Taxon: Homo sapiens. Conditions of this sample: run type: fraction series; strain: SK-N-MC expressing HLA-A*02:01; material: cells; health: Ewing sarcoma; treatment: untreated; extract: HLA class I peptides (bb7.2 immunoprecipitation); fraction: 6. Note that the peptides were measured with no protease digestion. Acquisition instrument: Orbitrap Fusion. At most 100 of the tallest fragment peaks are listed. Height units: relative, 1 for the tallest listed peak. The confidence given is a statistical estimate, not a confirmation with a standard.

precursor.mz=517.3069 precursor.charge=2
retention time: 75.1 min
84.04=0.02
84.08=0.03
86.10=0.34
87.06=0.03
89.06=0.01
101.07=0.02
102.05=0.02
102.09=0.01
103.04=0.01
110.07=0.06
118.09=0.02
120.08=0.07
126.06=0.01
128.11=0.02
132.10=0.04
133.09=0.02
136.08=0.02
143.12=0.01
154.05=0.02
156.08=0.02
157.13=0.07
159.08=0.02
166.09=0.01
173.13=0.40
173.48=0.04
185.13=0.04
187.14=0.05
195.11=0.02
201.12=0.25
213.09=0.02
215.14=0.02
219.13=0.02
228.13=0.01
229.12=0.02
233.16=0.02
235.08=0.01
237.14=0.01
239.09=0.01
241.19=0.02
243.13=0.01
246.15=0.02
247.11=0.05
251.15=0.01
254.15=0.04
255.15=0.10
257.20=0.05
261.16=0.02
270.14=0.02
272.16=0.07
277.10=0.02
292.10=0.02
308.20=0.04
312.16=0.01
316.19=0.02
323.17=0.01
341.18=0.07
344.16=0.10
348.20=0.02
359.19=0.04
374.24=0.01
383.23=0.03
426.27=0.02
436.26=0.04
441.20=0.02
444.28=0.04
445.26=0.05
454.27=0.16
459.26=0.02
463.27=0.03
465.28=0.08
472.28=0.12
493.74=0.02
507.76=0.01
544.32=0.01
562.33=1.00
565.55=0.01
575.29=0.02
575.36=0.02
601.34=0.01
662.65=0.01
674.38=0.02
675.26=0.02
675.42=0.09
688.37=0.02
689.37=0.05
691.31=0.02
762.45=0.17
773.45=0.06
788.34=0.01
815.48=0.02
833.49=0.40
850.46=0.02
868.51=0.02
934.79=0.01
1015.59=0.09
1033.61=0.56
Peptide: SLASLPPLHV
Chance of being right: 99%
Modified residues: none
Monoisotopic mass: 1032.5968 Da
Precursor mass error: +2.4 ppm
Cleavages seen: 7 of 9
Precursor neutral mass: 1032.599 Da
Peak identities: 562.33 y_5, 1033.61 p, 833.49 y_8, 173.13 a_2, 86.10 L/I immonium, 201.12 b_2, 762.45 y_7, 454.27 b_5-H2O, 472.28 b_5, 255.15 y_2, 675.42 y_6, 465.28 y_4, 157.13 int. LA-CO, 341.18 b_4-H2O, 272.16 b_3, 110.07 H immonium, 445.26 int. PPLH, 185.13 int. LA, 359.19 b_4, 254.15 b_3-H2O, 308.20 int. LPP, 444.28 a_5, 815.48 y_8-H2O, 348.20 int. PLH, 118.09 y_1, 159.08 int. AS, 195.11 int. PP, 251.15 int. LH, 237.14 y_2-H2O